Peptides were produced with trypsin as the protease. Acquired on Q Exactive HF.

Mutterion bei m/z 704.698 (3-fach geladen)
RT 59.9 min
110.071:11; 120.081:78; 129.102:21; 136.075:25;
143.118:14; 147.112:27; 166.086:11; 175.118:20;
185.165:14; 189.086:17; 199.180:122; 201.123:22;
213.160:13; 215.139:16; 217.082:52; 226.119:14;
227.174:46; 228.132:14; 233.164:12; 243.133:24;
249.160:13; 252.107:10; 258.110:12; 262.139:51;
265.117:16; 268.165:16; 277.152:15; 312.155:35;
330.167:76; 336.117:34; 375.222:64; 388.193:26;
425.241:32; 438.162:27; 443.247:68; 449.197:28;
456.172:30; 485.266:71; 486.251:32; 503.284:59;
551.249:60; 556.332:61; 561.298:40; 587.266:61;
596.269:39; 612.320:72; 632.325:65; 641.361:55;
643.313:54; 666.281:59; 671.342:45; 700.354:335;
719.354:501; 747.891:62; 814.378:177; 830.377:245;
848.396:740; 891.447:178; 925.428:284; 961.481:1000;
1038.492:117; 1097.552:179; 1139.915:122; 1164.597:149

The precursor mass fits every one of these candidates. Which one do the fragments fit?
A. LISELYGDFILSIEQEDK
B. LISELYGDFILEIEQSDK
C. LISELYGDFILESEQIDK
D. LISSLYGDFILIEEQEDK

It's C: LISELYGDFILESEQIDK.

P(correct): 99%
Peak annotations: [(120.08, "imm. F"), (129.10, "y1-18"), (136.08, "imm. Y"), (147.11, "y1"), (189.09, "SE-28 internal"), (199.18, "a2"), (201.12, "IS internal"), (215.14, "EL-28 internal"), (217.08, "SE internal"), (227.17, "b2"), (243.13, "EL internal"), (249.16, "LY-28 internal"), (262.14, "y2"), (277.15, "LY internal"), (312.16, "ISE-18 internal"), (330.17, "ISE internal"), (336.12, "YGD internal"), (375.22, "y3"), (425.24, "b4-18"), (443.25, "b4"), (485.27, "y4-18"), (486.25, "y4-17"), (503.28, "y4"), (556.33, "b5"), (632.33, "y5"), (719.35, "y6"), (848.40, "y7"), (891.45, "b8"), (961.48, "y8")]